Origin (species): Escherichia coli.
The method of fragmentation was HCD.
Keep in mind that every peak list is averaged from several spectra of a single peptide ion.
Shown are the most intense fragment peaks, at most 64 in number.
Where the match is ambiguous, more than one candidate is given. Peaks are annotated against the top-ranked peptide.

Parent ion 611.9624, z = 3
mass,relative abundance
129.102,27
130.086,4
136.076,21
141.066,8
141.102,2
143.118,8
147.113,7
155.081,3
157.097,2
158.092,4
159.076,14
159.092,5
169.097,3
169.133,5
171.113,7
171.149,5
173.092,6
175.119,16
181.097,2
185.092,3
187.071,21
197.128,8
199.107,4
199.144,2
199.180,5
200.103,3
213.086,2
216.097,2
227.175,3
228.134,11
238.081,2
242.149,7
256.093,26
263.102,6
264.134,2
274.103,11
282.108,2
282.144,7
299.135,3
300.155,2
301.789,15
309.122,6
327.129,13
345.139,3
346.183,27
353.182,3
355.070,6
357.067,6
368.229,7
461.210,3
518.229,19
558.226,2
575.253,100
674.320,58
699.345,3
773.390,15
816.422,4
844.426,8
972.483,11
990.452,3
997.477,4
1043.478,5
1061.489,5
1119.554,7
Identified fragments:
mz,ion
175.119,y1
346.183,y3
461.210,y4
518.229,y5
575.253,y6
674.320,y7
773.390,y8
844.426,y9
972.483,y11
1119.554,y12
187.071,b2
274.103,b3
345.139,b4
990.452,b11
1061.489,b12
158.092,y1-NH3
558.226,y6-NH3
256.093,b3-H2O
327.129,b4-H2O
1043.478,b12-H2O
159.076,a2
129.102,internal VG-CO
141.102,internal AP-CO
143.118,internal AV-CO
155.081,internal TA-H2O
157.097,internal VG
169.097,internal AP
171.113,internal AV
171.149,internal VV-CO
173.092,internal TA
181.097,internal PT-H2O
199.107,internal PT
199.144,internal VV
200.103,internal GAA
242.149,internal AAV
282.144,internal PTT-H2O
300.155,internal PTT
Putative peptide: GESAPTTAFGAAVVGGDNGR
Confidence: 99%
Mods: none
Chemical formula: C76H120N24O29
Calculated monoisotopic mass: 1832.8653 Da
Source protein: Outer membrane protein assembly factor BamB (bamB, P77774)
Order not shown by the fragments: G1-E2, P5-A8, G10-A11, N18-G19